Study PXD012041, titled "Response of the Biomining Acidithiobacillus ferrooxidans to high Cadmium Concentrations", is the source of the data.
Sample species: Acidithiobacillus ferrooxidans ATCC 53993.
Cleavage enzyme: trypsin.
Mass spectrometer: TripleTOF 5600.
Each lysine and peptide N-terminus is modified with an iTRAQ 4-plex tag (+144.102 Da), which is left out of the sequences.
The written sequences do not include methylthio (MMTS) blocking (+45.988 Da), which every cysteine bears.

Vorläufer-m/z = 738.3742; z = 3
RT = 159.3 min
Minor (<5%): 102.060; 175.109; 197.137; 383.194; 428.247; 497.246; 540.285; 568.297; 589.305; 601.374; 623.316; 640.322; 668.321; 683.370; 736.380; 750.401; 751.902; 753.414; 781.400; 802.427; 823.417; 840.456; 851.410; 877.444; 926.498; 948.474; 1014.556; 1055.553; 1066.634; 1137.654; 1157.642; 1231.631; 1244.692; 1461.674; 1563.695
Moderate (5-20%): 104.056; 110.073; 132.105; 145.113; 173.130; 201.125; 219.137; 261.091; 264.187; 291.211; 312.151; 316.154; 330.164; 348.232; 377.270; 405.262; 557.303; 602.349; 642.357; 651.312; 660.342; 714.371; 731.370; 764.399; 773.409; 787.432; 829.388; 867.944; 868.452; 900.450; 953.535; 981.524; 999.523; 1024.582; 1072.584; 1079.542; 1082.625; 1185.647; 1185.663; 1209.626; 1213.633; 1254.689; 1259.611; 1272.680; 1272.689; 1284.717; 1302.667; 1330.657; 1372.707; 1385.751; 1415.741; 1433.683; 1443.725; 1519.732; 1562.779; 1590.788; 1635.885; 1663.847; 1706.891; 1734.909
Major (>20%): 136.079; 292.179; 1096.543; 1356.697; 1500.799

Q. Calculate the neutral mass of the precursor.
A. Mass (neutral) 2212.101 Da, computed as (m/z − 1.00728) × 3.

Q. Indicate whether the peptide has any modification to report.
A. No, none to report.

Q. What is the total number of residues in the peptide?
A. 18 residues in total.

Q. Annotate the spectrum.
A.
219.137  y2+ +SL
292.179  b1+ +F
405.262  b2+ +L
601.374  b4+ +PV
787.432  b6+ +AD
1072.584  b8+ +RE
1185.663  b9+ +I
1272.689  b10+ +S
1500.799  b12+ +ID
1663.847  b13+ +Y
1734.909  b14+ +A
867.944  b14++
201.125  y2-H2O+
330.164  y3-H2O+
926.498  b7-NH3+
1055.553  b8-NH3+
1254.689  b10-H2O+
823.417  b13-H2O++
264.187  a1+
377.270  a2+
104.056  immonium M
868.452  b14++ M+1

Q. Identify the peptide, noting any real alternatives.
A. FLPVADREISIDYAMESL
Estimated probability: 99%

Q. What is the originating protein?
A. Fructose-bisphosphate aldolase (DN052_07805, A0A2W1KP96), residues 376 to 393.

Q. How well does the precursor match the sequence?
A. The m/z should be 738.3809 in theory, so the error is -9.0 ppm.